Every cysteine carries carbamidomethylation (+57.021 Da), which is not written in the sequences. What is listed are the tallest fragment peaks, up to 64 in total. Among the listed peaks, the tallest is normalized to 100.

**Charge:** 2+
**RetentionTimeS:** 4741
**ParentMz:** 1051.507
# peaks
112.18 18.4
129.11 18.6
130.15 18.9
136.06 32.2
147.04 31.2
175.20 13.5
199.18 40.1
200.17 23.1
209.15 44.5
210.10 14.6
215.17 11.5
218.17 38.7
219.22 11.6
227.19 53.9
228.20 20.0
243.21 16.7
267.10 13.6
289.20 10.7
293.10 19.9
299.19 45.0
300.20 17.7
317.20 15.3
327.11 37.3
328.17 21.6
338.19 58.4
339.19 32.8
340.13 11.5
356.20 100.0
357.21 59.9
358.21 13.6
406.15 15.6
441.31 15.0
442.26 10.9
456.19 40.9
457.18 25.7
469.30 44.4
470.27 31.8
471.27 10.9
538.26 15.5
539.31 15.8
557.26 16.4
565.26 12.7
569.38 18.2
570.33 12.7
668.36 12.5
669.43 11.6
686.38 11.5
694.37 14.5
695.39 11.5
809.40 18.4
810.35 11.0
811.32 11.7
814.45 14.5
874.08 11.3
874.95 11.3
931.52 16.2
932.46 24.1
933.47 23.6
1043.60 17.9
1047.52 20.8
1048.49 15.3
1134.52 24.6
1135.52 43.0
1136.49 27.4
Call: YYELLTGQPLDDEYINR, 0.99
PTMs: none; Protein: Uncharacterized protein (SPN3US_0109, G5DEK2); Position in protein: 33-49; Order not shown by the fragments: L5-Q8, P9-D11, Y14-I15
Explained peaks: y1 at 175.20, y2 at 289.20, a2 at 299.19, b2 at 327.11, b3 at 456.19, y4 at 565.26, b4 at 569.38, y5 at 694.37, y6 at 809.40, y6 iso1 at 810.35, b9-H2O at 1047.52, y9 at 1134.52

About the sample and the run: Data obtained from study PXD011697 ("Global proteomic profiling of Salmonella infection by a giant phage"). Origin (species): Salmonella phage SPN3US. Recorded for this sample: material: cells; medium: M9CA medium with glucose. Cleaved with trypsin. The instrument was Orbitrap Fusion Lumos. Expect fragment mass errors of up to 0.5 m/z.